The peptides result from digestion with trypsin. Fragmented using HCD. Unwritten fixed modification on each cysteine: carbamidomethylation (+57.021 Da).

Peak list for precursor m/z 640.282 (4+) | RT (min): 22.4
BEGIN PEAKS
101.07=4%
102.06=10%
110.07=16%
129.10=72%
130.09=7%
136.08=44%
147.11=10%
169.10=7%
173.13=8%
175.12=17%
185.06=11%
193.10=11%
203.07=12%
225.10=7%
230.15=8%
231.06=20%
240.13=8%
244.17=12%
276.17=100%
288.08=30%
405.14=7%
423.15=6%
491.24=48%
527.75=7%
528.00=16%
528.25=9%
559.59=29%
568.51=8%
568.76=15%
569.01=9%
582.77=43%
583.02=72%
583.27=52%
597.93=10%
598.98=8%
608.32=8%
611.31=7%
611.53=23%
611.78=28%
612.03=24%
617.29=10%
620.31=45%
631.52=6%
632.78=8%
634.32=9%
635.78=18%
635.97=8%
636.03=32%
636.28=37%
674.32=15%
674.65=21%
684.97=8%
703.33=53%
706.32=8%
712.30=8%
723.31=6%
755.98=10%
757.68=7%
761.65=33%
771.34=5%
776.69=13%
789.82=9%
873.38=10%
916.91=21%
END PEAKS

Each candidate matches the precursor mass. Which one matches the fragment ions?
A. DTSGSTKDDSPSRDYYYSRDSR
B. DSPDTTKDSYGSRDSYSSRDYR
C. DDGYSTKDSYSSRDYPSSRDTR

Answer: C
Series b and y, matched ions: 2 for A, 2 for B and 13 for C.

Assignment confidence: 99%
Annotated peaks: Imm-Y 136.08 | y1 175.12 | a2 203.07 | int TK 230.15 | b2 231.06 | y2 276.17 | b3 288.08 | int DGYS 423.15 | y8++ 491.24 | y14+++ 559.59 | y19++++ 568.51 | y19++++ 13C 568.76 | y19++++ 13C2 569.01 | y20++++ 582.77 | y20++++ 13C 583.02 | y20++++ 13C2 583.27 | y15+++ 597.93 | y21++++ 611.53 | y21++++ 13C 611.78 | y21++++ 13C2 612.03 | parent-H2O++++ 635.78 | parent-NH3++++ 636.03 | parent-NH3++++ 13C 636.28 | y17+++ 674.32 | y17+++ 13C 674.65 | y18+++ 703.33 | b19+++ 723.31 | y19+++ 757.68 | b20+++ 761.65 | y20+++ 776.69